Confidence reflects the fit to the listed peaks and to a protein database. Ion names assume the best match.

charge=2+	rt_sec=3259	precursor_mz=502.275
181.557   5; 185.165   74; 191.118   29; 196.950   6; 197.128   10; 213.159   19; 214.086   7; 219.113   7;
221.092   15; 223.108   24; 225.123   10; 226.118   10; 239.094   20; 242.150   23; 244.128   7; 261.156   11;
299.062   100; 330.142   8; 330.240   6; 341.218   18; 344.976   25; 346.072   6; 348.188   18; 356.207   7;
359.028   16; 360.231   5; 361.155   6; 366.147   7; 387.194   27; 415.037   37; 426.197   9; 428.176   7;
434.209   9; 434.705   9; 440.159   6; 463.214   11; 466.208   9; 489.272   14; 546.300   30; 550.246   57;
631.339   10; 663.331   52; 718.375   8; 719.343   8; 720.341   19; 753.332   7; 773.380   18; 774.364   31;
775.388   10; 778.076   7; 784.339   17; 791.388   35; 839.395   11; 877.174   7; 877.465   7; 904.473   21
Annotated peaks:
a(2)+ 185.17
b(2)+ 213.16
y(4)-H2O++ 223.11
internal-LQ 242.15
y(2)-NH3+ 244.13
y(2)+ 261.16
b(3)+ 341.22
y(3)+ 348.19
y(7)-H2O++ 387.19
y(4)+ 463.21
y(5)+ 550.25
y(6)+ 663.33
y(7)-H2O+ 773.38
y(7)-NH3+ 774.36
y(7)+ 791.39
y(8)+ 904.47
ID: VLQISDSNK
Confidence in the match: 0.99
Elemental formula: C42H74N12O16; Monoisotopic mass: 1002.5346 Da; Bond coverage: 7 of 8; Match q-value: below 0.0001; Taxon: Chlorobaculum tepidum

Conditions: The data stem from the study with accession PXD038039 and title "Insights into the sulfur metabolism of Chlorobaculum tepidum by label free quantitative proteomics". The sample was obtained from Chlorobaculum tepidum TLS. Sample conditions: material: whole cell lysate; time: 40 hours post incubation. Peptides were generated by digestion with trypsin. The technique used to fragment the peptides was HCD.